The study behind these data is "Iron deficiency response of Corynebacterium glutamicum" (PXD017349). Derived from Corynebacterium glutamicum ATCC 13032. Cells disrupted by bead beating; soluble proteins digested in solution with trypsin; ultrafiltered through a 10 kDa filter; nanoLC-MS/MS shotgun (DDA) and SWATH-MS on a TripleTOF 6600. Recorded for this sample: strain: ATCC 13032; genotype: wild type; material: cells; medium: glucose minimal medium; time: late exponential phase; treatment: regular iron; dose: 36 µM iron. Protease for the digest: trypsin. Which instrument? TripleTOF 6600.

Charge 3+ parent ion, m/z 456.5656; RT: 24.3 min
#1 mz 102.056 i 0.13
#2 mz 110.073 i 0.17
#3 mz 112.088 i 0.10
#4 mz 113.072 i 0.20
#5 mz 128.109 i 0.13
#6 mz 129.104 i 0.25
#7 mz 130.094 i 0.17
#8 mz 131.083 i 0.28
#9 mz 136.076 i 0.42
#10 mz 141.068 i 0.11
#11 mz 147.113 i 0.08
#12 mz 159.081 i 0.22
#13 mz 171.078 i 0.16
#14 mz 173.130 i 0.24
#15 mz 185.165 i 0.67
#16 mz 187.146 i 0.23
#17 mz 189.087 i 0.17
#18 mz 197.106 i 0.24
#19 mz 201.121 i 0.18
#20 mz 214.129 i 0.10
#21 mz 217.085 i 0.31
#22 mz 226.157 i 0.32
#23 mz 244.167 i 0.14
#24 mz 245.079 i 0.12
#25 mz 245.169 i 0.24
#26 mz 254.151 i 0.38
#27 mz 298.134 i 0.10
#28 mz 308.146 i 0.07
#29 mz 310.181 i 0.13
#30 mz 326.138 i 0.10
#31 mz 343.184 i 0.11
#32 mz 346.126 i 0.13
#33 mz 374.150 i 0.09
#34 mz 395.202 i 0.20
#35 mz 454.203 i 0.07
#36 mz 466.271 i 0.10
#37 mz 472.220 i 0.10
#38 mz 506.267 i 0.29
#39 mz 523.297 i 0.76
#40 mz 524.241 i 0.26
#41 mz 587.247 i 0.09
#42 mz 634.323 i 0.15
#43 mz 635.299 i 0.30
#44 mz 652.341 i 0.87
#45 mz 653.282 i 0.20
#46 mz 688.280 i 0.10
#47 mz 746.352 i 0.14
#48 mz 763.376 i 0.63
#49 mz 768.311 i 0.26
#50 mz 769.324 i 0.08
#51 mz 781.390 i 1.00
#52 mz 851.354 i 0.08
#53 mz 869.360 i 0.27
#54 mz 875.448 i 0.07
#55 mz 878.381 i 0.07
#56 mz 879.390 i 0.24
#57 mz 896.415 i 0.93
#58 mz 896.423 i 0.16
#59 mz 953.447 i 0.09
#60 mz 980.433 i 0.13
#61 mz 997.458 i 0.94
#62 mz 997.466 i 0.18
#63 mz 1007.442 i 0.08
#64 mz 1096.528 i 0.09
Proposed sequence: GTIVTDEEGRYK
Confidence: 99%
Molecular formula: C58H94N16O22 | Calculated monoisotopic mass: 1366.6729 Da | Explained intensity: 55% | Protein: Protocatechuate 3,4-dioxygenase beta subunit (Cgl2402, Q8NN11) | Species: Corynebacterium glutamicum | Order not shown by the fragments: G1-I3
Marked peaks:
102.056: immonium E
112.088: immonium R-NH3
129.104: y1-H2O
131.083: a2
136.076: immonium Y
141.068: b2-H2O
147.113: y1
214.129: int(GR)
244.167: a3
245.079: int(DE)
254.151: b3-H2O
310.181: y2
346.126: int(TDE)
466.271: y3
506.267: y4-NH3
523.297: y4
634.323: y5-H2O
652.341: y5
763.376: y6-H2O
781.390: y6
879.390: y7-NH3
896.415: y7
980.433: y8-NH3
997.458: y8
1096.528: y9